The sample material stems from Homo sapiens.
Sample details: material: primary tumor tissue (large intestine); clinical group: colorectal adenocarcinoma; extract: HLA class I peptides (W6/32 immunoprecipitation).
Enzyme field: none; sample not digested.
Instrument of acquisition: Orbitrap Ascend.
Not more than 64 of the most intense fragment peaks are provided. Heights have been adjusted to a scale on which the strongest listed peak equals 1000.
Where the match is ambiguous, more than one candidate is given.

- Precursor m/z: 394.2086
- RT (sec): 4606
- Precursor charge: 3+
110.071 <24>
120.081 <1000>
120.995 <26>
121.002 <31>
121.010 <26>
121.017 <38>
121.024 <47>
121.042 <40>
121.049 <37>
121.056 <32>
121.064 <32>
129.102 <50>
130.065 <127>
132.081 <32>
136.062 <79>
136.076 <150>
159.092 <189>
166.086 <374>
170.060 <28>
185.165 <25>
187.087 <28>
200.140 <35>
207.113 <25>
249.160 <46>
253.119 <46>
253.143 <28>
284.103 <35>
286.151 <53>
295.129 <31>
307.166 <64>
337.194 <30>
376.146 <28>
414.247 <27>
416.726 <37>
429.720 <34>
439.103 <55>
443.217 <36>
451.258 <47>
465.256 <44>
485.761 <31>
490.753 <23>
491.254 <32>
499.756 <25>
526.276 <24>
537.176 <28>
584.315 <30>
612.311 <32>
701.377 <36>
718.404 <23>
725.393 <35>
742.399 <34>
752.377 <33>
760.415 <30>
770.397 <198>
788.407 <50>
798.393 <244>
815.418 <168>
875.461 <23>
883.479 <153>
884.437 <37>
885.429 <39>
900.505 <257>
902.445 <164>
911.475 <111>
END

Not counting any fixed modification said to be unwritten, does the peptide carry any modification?
None to report.

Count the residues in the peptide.
Its length is 9 residues.

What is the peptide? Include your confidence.
#1 REKTWNISF - high, 99%

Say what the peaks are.
mz,ion
120.081,Imm-F
166.086,y1
798.393,b6-17
159.092,Imm-W
815.418,b6
911.475,b7-17
286.151,b2
253.119,y2
701.377,b5
414.247,b3
499.756,b8-17^2